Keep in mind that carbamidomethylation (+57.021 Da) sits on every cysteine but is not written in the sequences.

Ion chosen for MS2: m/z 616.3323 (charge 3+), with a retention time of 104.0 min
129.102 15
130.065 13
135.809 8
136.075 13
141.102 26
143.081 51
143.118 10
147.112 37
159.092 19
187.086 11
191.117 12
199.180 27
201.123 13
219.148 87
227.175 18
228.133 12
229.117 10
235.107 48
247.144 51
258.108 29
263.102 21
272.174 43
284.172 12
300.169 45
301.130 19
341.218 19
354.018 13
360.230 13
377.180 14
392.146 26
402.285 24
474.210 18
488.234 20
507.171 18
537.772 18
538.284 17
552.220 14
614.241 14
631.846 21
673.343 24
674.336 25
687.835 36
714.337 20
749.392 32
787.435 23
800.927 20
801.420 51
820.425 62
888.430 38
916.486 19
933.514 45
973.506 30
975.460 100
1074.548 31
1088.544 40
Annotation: {"147.112": "y1 +K", "402.285": "y3 +VR", "787.435": "y7", "916.486": "y8 +E", "973.506": "y9 +G", "1074.548": "y10 +T", "537.772": "y10²⁺", "687.835": "y12²⁺ +NW", "800.927": "y14²⁺ +LI", "247.144": "b2 +FV", "360.230": "b3 +L", "129.102": "y1-H2O", "219.148": "a2", "341.218": "internal LIN", "159.092": "imm W"}
Likeliest peptide: FVLINWTGEGVNDVRK
Posterior probability: 99%
PTMs: none | Precursor mass error: +0.7 ppm | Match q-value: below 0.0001 | Protein's organism: Mus musculus | Neutral mass: 1845.975 Da | Order not fixed by the main ion series: F1-V2, N5-W6, G10-D13, V14-R15
Further peaks fit a co-eluting peptide: AADFEDLLSSQGFNAHK, charge 3, m/z 617.30; its peaks: b2 143.081, b3 258.108, y2 284.172, y6 673.343, y8 888.430, y9 975.460, y10 1088.544

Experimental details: The sample was sourced from Mus musculus. The sample: material: retina; genotype: Pde6b rd10 homozygous; health: retinitis pigmentosa model; time: postnatal day 38; setting: dark rearing to postnatal day 28, then cyclic light rearing for 9 days; sex: female. Digest: trypsin. Fragment spectra were generated by HCD and measured on Q Exactive.